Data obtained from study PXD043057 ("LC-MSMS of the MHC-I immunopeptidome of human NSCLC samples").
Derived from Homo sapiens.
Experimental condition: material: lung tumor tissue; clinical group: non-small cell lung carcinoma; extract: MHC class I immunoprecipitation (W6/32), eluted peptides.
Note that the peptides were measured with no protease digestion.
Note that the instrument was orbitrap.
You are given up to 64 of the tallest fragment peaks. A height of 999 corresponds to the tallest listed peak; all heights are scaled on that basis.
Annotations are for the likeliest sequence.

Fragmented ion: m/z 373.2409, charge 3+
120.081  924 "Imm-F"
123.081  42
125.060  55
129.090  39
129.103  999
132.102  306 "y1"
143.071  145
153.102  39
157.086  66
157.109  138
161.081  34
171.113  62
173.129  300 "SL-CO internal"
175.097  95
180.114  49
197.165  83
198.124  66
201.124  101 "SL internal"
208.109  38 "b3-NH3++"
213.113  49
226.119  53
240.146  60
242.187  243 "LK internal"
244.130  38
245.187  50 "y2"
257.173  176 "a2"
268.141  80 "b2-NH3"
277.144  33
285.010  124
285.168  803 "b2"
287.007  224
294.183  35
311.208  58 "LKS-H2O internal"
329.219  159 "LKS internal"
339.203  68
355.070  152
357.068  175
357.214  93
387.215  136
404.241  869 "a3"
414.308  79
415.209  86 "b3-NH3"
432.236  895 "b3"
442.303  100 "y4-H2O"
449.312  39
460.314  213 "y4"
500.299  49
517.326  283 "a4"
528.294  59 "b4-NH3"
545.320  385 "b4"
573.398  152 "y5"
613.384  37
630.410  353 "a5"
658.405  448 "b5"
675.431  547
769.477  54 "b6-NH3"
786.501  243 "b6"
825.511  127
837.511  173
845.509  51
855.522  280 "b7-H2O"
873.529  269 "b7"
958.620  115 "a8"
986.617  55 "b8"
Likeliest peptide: RQFLLKSLI (0.99)
Mass error: -0.9 ppm | Bonds covered: 7 of 8 | Protein: Protein prenyltransferase alpha subunit repeat-containing protein 1 (PTAR1, Q7Z6K3) | Measured neutral mass: 1116.701 Da | Order taken from the database: R1-Q2